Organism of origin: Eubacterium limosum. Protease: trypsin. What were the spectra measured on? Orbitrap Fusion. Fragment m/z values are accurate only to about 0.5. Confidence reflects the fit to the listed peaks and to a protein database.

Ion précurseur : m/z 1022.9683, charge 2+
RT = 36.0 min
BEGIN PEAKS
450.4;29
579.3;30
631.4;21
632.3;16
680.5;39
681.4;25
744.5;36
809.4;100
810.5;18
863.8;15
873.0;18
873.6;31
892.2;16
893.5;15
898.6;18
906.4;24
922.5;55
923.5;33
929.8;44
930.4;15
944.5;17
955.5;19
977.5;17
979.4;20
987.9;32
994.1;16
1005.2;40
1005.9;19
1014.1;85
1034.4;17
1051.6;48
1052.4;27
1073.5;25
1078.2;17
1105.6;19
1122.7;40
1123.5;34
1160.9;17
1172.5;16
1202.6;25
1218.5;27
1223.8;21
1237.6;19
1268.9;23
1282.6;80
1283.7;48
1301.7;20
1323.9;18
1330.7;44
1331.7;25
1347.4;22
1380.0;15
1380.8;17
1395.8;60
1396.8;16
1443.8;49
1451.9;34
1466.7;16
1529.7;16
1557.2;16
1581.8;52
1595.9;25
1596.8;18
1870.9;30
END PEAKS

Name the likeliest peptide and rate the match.
SVNYGELC(+57.02)AEIETEFQR [firm, 99%]

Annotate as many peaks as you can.
809.4 is y6, 1014.1 is p-H2O(2+), 1282.6 is y10, 1395.8 is y11, 922.5 is y7, 1581.8 is y13, 1051.6 is y8, 1283.7 is y10+i, 929.8 is y15(2+), 1122.7 is y9, 680.5 is y5, 579.3 is y4, 1870.9 is b16, 450.4 is y3, 1052.4 is y8+i, 1595.9 is b14, 906.4 is b8-NH3, 1105.6 is b10-H2O or y9-NH3, 810.5 is y6+i, 1596.8 is b14+i, 873.0 is y14(2+), 977.5 is b9-NH3, 1396.8 is y11+i, 1466.7 is b13

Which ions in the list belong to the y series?
y3, y4, y5, y6, y7, y8, y9, y10, y11, y13, y14 and y15.

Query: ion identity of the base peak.
m/z 809.4 is labelled y6, which refers to the last 6 residues (ETEFQR), charge 1+.

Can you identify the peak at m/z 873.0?
m/z 873.0 is assigned as y14(2+), that is, the last 14 residues (YGELCAEIETEFQR), charge 2+.

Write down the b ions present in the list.
b13, b14 and b16.